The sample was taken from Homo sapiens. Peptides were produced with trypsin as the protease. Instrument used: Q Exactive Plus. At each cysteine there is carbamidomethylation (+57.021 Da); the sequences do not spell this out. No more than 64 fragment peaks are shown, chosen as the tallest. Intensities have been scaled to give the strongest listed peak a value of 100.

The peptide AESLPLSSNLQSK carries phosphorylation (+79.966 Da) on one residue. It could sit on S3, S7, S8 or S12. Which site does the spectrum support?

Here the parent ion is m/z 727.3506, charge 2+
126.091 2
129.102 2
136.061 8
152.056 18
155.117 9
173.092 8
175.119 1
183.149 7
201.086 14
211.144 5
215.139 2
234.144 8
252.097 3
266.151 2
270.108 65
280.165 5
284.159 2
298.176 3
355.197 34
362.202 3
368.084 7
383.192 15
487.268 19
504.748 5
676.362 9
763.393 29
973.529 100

It is S3, and not S7, that fits y(9)^2+ at 487.268, y(7) at 763.393 and y(9) at 973.529. Agreement with y(9)^2+ at 487.268, y(7) at 763.393 and y(9) at 973.529 is found for S3 but not for S8. The evidence from y(9)^2+ at 487.268, y(7) at 763.393 and y(9) at 973.529 fits S3 and not S12. Site = S3; peptide = AES[Phospho]LPLSSNLQSK.

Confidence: firm, 99%
Ion assignments:
129.102  y(1)-H2O
173.092  a(2)
183.149  internal LP-CO
201.086  b(2)
211.144  internal LP
234.144  y(2)
270.108  b(3)-H3PO4
280.165  internal PLS-H2O
298.176  internal PLS
362.202  y(3)
368.084  b(3)
383.192  b(4)-H3PO4
487.268  y(9)^2+
676.362  y(6)
763.393  y(7)
973.529  y(9)